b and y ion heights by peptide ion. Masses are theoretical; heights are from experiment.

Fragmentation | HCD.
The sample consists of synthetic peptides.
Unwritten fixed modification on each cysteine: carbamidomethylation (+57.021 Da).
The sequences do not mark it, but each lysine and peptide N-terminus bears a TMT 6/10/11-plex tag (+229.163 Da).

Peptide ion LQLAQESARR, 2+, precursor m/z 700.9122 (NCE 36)
175.119 999 y1
331.220 20 y2
343.254 200 b1
471.313 180 b2
489.289 80 y4
529.789 30 y9++
584.397 130 b3
613.856 210 b9++
618.332 20 y5
655.434 120 b4
746.390 30 y6
783.493 100 b5
817.427 60 y7
912.535 160 b6
930.512 50 y8
999.567 70 b7
1058.570 70 y9
1070.604 100 b8
1226.705 480 b9

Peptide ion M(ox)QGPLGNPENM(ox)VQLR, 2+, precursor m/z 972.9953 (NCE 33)
175.119 999 y1
288.203 195 y2
377.206 804 b1
416.262 305 y3
505.264 426 b2
515.330 317 y4
562.286 366 b3
659.338 49 b4
662.365 61 y5
720.867 49 y13++
772.422 292 b5
776.408 305 y6
829.444 146 b6
943.487 816 b7
1002.504 536 y8
1116.547 110 y9
1169.582 134 b9
1173.568 195 y10
1383.705 97 y12
1440.726 171 y13
1568.785 97 y14

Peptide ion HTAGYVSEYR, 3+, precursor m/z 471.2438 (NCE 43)
175.119 559 y1
184.118 430 b1++
234.642 350 b2++
270.161 60 b3++
298.671 150 b4++
338.182 899 y2
367.229 999 b1
467.225 70 y3
468.277 310 b2
539.314 290 b3
554.257 739 y4
596.335 679 b4
653.325 320 y5
759.399 70 b5
816.389 60 y6
873.410 140 y7
944.447 40 y8